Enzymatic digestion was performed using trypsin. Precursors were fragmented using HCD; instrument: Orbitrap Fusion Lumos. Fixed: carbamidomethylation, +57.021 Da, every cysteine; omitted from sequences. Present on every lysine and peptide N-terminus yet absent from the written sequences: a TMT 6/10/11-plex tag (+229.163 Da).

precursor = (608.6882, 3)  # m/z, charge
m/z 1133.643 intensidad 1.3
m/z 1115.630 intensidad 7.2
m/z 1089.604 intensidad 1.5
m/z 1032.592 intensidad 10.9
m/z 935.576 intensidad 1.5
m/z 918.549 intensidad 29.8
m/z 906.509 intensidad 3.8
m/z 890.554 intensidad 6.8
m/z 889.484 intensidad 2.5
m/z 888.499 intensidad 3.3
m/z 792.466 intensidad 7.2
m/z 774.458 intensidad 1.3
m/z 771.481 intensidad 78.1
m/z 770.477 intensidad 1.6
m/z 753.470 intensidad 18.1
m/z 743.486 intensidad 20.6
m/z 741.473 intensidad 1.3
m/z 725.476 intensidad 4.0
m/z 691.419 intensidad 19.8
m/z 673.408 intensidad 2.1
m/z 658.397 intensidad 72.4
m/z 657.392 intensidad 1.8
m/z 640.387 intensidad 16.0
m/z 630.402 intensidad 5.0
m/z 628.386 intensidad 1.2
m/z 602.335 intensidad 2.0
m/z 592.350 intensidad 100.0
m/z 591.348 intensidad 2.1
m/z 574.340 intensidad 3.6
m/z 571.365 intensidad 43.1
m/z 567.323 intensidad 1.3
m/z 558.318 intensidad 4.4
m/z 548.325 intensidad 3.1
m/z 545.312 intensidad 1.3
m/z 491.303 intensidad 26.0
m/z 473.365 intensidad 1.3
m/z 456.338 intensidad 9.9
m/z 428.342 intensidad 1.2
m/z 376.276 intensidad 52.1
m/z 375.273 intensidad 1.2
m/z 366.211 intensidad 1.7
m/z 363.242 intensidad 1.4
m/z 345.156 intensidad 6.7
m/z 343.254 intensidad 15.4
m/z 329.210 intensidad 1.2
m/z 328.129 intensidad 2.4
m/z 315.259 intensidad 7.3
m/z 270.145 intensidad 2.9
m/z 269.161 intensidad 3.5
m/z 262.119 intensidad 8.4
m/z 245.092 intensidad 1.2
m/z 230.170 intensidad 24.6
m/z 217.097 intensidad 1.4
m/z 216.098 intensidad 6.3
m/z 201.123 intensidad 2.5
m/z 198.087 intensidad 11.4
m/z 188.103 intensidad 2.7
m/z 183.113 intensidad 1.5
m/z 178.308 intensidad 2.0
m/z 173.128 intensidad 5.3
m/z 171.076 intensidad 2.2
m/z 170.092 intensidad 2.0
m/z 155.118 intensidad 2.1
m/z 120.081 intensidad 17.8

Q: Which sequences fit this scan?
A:
1. IIDSLFNTVTDK 99%

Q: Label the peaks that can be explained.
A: 120.081 -> imm(F) | 173.128 -> SL-CO internal | 183.113 -> SL-H2O internal | 188.103 -> NT-CO internal | 198.087 -> NT-H2O internal | 201.123 -> SL internal | 216.098 -> NT internal | 230.170 -> cleaved tag | 262.119 -> FN internal | 315.259 -> a1 | 343.254 -> b1 | 376.276 -> y1 | 428.342 -> a2 | 456.338 -> b2 | 491.303 -> y2 | 571.365 -> b3 | 574.340 -> y3-H2O | 592.350 -> y3 | 630.402 -> a4 | 640.387 -> b4-H2O | 658.397 -> b4 | 673.408 -> y4-H2O | 691.419 -> y4 | 743.486 -> a5 | 753.470 -> b5-H2O | 771.481 -> b5 | 774.458 -> y5-H2O | 792.466 -> y5 | 888.499 -> y6-H2O | 889.484 -> y6-NH3 | 890.554 -> a6 | 906.509 -> y6 | 918.549 -> b6 | 1032.592 -> b7 | 1115.630 -> b8-H2O | 1133.643 -> b8

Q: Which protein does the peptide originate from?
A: UDP-glucose 6-dehydrogenase (Ugdh, O70475), residues 318 to 329.

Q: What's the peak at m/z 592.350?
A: The peak at m/z 592.350 comes from y3, that is, the last 3 residues (TDK), charge 1+.

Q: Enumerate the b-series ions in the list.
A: b1, b2, b3, b4, b5, b6, b7 and b8.

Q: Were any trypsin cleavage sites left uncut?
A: The peptide contains none.